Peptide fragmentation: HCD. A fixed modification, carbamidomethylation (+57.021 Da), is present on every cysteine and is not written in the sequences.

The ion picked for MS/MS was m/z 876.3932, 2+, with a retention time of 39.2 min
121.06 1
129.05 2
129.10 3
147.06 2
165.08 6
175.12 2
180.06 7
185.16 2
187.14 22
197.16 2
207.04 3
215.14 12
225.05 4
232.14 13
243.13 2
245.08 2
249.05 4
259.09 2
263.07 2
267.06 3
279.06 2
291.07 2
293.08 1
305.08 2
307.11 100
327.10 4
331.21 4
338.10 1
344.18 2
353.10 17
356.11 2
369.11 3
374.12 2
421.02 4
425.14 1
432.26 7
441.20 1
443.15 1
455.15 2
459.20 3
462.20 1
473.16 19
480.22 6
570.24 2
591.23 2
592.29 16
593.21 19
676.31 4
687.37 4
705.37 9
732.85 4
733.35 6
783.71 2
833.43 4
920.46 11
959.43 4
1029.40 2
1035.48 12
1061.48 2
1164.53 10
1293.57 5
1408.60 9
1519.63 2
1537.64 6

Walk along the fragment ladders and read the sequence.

Precursor at m/z 876.3932 and 2+, hence neutral mass 1750.772 Da.

y series, read from the C-terminus, beginning at water plus a proton (19.018):
y1 175.12: +156.10 = R
y2 232.14: +57.02 = G
y3 331.21: +99.07 = V
y4 432.26: +101.05 = T
y5 592.29: +160.03 = C(+57.02)
y6 705.37: +113.08 = L/I
y7 833.43: +128.06 = Q
y8 920.46: +87.03 = S
y9 1035.48: +115.02 = D
y10 1164.53: +129.05 = E
y11 1293.57: +129.04 = E
y12 1408.60: +115.03 = D
y13 1537.64: +129.04 = E
From the last y ion to the intact peptide (MH+): 214.14 = perhaps L/I + T (order unknown)

b ions read from the N-terminal end; the starting point is a proton (1.007):
b2 215.14: +214.13 = perhaps L/I + T (order unknown)
b3 344.18: +129.04 = E
b4 459.20: +115.02 = D

Together the steps give [214.13]EDEEDSQLCTVGR, with each open stretch written as its mass. L = Leu or Ile.

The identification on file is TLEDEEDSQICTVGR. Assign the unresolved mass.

- TL: calculated 214.132, observed 214.13
Total: 1750.768 Da calculated, 1750.772 Da from the precursor.

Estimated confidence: 99%
Ion assignments: {"y(1)": 175.12, "a(2)": 187.14, "b(2)": 215.14, "y(2)": 232.14, "y(3)": 331.21, "b(3)": 344.18, "int(EDE-H2O)": 356.11, "int(EDE)": 374.12, "y(4)": 432.26, "b(4)-H2O": 441.20, "b(4)": 459.20, "b(5)-H2O": 570.24, "y(5)": 592.29, "y(6)": 705.37, "y(7)": 833.43, "y(8)": 920.46, "b(9)-H2O": 1029.40, "y(9)": 1035.48, "y(10)": 1164.53, "y(11)": 1293.57, "y(12)": 1408.60, "y(13)-H2O": 1519.63, "y(13)": 1537.64}